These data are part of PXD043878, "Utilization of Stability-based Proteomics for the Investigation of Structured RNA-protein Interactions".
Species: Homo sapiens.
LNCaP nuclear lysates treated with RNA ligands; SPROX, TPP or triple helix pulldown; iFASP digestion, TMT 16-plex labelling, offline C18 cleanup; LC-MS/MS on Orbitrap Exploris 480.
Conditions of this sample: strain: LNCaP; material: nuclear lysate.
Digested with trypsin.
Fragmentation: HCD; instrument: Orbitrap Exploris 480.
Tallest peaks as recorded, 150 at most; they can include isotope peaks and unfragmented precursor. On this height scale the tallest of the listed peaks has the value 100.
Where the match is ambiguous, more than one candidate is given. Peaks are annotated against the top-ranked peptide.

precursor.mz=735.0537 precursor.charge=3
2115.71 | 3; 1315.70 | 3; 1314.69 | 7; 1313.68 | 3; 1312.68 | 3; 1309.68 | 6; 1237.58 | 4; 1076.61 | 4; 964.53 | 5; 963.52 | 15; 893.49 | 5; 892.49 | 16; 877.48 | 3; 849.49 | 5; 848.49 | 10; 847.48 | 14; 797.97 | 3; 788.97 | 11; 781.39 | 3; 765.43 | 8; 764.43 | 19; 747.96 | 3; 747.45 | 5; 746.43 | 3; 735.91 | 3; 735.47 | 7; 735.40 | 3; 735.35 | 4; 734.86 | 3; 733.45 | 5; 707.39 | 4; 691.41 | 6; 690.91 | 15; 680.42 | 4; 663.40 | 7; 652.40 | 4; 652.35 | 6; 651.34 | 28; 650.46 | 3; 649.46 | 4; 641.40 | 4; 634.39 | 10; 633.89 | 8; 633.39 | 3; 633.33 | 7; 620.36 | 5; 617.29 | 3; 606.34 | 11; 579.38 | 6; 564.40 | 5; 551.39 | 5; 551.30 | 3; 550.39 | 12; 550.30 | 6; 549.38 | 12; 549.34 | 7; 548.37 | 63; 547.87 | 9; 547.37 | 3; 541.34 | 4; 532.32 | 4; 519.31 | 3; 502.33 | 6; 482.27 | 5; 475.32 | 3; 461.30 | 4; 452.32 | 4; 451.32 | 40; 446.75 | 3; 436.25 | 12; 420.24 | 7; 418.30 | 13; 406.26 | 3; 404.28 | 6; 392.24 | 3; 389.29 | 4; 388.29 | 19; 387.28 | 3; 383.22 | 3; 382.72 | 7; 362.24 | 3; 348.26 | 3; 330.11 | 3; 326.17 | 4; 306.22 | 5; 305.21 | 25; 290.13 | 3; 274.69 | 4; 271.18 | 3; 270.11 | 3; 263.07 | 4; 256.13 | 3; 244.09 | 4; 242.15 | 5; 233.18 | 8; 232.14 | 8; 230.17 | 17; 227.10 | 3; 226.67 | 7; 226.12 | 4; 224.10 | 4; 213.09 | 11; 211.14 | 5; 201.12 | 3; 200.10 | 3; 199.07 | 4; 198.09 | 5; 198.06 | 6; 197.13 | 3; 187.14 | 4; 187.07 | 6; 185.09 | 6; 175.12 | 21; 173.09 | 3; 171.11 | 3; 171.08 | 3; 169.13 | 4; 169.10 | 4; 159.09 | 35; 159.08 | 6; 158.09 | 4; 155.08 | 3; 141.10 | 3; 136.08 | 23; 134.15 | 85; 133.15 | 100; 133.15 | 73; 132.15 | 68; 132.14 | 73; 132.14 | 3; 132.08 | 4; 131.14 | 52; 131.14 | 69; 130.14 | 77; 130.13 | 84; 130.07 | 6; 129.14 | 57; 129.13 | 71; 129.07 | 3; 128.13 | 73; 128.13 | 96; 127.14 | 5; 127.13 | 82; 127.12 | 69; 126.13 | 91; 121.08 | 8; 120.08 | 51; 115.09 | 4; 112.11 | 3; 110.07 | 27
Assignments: tag reporter = 126.13; tag reporter = 127.12; tag reporter = 127.13; tag reporter = 127.14; tag reporter = 128.13; tag reporter = 128.13; tag reporter = 129.13; tag reporter = 129.14; tag reporter = 130.13; tag reporter = 130.14; tag reporter = 131.14; tag reporter = 131.14; tag reporter = 132.14; tag reporter = 132.14; tag reporter = 132.15; tag reporter = 133.15; tag reporter = 133.15; tag reporter = 134.15; immonium W = 159.09; y2²⁺ = 274.69; intact tag = 305.21; intact tag iso1 = 306.22; b1 = 436.25; y1 = 451.32; y1 iso1 = 452.32; y2 = 548.37; y2 iso1 = 549.38; b2 = 550.30; b2 iso1 = 551.30; b3-H2O = 633.33; b3 = 651.34; b3 iso1 = 652.35; y3 = 663.40; b4 = 764.43; b4 iso1 = 765.43; y5-CH4SO = 877.48; b5 = 892.49; b5 iso1 = 893.49; b6 = 963.52; b6 iso1 = 964.53; b7 = 1076.61
Call: (tmtpro)-MNTLQAIWM(ox)MDPK(tmtpro)
Match confidence: 55%
Could also be: (tmtpro)-MNTLQAIWMM(ox)DPK(tmtpro) (confidence 40%)
Same sequence; the site is what is uncertain.
From protein: Heat shock protein 75 kDa, mitochondrial (TRAP1, Q12931)
Residues: 292-304
Taxon: Homo sapiens
Measured neutral mass: 2202.139 Da